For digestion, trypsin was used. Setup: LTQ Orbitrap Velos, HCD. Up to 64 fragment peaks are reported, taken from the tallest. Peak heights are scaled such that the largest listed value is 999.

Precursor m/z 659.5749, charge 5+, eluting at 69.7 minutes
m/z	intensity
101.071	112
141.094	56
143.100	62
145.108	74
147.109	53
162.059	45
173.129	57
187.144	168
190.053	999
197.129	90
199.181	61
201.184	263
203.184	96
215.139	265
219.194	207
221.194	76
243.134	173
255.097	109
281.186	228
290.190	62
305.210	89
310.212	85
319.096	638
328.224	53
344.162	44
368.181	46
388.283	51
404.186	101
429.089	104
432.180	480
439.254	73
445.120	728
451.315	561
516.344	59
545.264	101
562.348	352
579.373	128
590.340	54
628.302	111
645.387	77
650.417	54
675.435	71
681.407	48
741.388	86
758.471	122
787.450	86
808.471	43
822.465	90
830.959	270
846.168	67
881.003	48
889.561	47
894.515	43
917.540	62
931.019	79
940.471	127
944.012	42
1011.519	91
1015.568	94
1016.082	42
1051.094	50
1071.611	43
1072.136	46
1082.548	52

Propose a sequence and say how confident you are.
(+42.01)-M(+15.99)ELITILEK(+304.21)TVSPDRLELEAAQK(+304.21) (confidence 0.99)

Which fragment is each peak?
immonium Q 101.071, a1 162.059, internal IT-CO 187.144, b1 190.053, internal IT-H2O 197.129, internal IT 215.139, internal EL 243.134, b2-CH4SO 255.097, y2 2+ 290.190, tag ion 305.210, internal LIT-H2O 310.212, b2 319.096, internal LIT 328.224, b3-CH4SO 368.181, a3 404.186, b3 432.180, y1 451.315, b4 545.264, y2-NH3 562.348, y2 579.373, b5-H2O 628.302, y3 650.417, internal LEK(+304.21) 675.435, y9 2+ 681.407, b6-H2O 741.388, y11 2+ 787.450, b11-H2O 2+ 808.471, y12 2+ 830.959, y14 2+ 931.019

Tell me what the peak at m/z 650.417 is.
At m/z 650.417 the ion is y3, which denotes the last 3 residues (AQK), charge 1+.